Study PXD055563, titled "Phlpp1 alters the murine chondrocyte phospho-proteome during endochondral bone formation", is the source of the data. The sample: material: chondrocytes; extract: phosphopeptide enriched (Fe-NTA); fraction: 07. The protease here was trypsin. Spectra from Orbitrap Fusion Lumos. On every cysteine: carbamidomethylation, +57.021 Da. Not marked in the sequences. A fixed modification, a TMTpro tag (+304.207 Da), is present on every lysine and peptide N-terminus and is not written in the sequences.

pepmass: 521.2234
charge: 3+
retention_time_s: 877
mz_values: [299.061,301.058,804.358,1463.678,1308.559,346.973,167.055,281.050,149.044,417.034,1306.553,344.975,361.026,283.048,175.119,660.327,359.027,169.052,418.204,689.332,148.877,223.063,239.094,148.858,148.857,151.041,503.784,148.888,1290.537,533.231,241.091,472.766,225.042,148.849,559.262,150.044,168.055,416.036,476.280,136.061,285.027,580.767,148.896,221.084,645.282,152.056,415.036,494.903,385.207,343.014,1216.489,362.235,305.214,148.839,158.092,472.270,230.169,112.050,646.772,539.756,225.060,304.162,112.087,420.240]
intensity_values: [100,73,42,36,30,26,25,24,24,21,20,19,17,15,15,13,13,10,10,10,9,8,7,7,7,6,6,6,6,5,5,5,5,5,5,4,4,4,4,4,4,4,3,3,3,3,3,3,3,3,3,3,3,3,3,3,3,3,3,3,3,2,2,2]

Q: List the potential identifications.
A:
1) GNS[Phospho]DDRDNER, probability 99%

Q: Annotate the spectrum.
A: [(112.087, "imm R-NH3"), (158.092, "y1-NH3"), (175.119, "y1"), (304.162, "y2"), (305.214, "intact tag"), (362.235, "b1"), (418.204, "y3"), (476.280, "b2"), (533.231, "y4"), (580.767, "b8-H3PO4 2+"), (645.282, "b9-H3PO4 2+"), (660.327, "b4-H3PO4"), (689.332, "y5"), (804.358, "y6")]